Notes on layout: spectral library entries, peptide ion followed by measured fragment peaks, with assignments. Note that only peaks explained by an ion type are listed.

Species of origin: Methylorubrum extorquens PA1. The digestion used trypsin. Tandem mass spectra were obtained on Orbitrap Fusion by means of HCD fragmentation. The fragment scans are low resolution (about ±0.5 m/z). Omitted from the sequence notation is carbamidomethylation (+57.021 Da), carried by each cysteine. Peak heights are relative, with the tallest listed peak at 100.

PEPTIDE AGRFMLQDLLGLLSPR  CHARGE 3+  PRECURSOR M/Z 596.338
m/z: 157.08 | I: 8 = y1-H2O
m/z: 175.23 | I: 8 = y1
m/z: 255.12 | I: 9 = y2-NH3
m/z: 272.17 | I: 10 = y2
m/z: 359.16 | I: 28 = y3
m/z: 451.41 | I: 9 = b8-H2O²⁺
m/z: 460.20 | I: 19 = b8²⁺
m/z: 472.24 | I: 23 = y4
m/z: 473.20 | I: 7 = y4+i
m/z: 516.86 | I: 15 = b9²⁺
m/z: 585.31 | I: 8 = y5
m/z: 602.31 | I: 8 = b11²⁺
m/z: 642.46 | I: 100 = y6
m/z: 643.46 | I: 28 = y6+i
m/z: 676.52 | I: 13 = b6
m/z: 755.56 | I: 46 = y7
m/z: 756.67 | I: 12 = y7+i
m/z: 919.53 | I: 29 = b8
m/z: 920.50 | I: 8 = b8+i
m/z: 1032.54 | I: 22 = b9
Probability: 0.99

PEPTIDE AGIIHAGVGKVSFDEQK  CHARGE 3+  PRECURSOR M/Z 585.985
m/z: 129.21 | I: 84 = b2
m/z: 147.19 | I: 30 = y1
m/z: 242.01 | I: 40 = b3
m/z: 492.28 | I: 27 = b5
m/z: 502.30 | I: 33 = b11²⁺
m/z: 506.05 | I: 60 = y14³⁺
m/z: 580.24 | I: 29 = p-H2O³⁺
m/z: 597.45 | I: 27 = y11²⁺
m/z: 633.03 | I: 61 = y12²⁺
m/z: 666.27 | I: 27 = y5
m/z: 701.53 | I: 74 = y13²⁺
m/z: 753.33 | I: 100 = y6
m/z: 757.89 | I: 26 = y14²⁺
m/z: 852.67 | I: 52 = y7
Probability: 0.99

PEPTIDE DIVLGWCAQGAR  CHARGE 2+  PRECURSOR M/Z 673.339
m/z: 159.19 | I: 8 = imm. W
m/z: 201.12 | I: 60 = a2
m/z: 229.08 | I: 79 = b2
m/z: 303.16 | I: 7 = y3
m/z: 328.21 | I: 80 = b3
m/z: 424.73 | I: 10 = y7²⁺
m/z: 502.25 | I: 19 = y5
m/z: 510.25 | I: 13 = y9²⁺
m/z: 656.38 | I: 6 = a6
m/z: 662.42 | I: 41 = y6
m/z: 848.47 | I: 22 = y7
m/z: 905.41 | I: 100 = y8
m/z: 1018.59 | I: 38 = y9
m/z: 1019.63 | I: 8 = y9+i
m/z: 1117.49 | I: 13 = y10
Probability: 0.99